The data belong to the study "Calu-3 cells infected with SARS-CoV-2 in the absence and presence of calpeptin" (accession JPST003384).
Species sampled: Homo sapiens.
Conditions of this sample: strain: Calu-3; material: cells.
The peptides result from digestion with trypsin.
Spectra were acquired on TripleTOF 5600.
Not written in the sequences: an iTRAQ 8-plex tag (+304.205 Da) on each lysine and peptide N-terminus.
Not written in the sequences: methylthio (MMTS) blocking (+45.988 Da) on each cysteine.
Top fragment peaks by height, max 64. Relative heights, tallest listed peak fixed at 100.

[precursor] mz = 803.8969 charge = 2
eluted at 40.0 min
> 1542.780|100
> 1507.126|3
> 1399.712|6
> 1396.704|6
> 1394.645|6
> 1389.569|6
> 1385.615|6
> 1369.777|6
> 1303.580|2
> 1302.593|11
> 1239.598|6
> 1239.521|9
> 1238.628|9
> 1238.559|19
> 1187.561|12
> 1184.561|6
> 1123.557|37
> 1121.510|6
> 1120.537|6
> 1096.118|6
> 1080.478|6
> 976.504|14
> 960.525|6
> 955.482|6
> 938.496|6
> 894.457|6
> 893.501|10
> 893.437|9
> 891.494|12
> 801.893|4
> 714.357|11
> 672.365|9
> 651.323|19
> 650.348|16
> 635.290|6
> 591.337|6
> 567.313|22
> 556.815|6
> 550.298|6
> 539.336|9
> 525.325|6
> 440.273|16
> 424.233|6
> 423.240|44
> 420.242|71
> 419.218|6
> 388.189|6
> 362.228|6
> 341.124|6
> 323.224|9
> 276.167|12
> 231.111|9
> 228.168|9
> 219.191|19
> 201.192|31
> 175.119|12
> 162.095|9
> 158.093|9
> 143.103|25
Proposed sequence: DFM(ox)IQGGDFTR
Reliability: 99%
Modified residues: oxidation on M3
Monoisotopic mass: 1605.7764 Da
Backbone bonds with an ion: 7 of 10
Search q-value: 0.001
Measured neutral mass: 1605.779 Da
Residues whose order the peaks leave open: I4-Q5, G6-D8
Fragment assignments:
175.119 y1
276.167 y2
423.240 y3
893.437 y8
1187.561 y10
420.242 b1
567.313 b2
714.357 b3
955.482 b5
1184.561 b8
158.093 y1-NH3
635.290 y6-NH3
1123.557 y10-CH4SO
650.348 b3-CH4SO
891.494 b5-CH4SO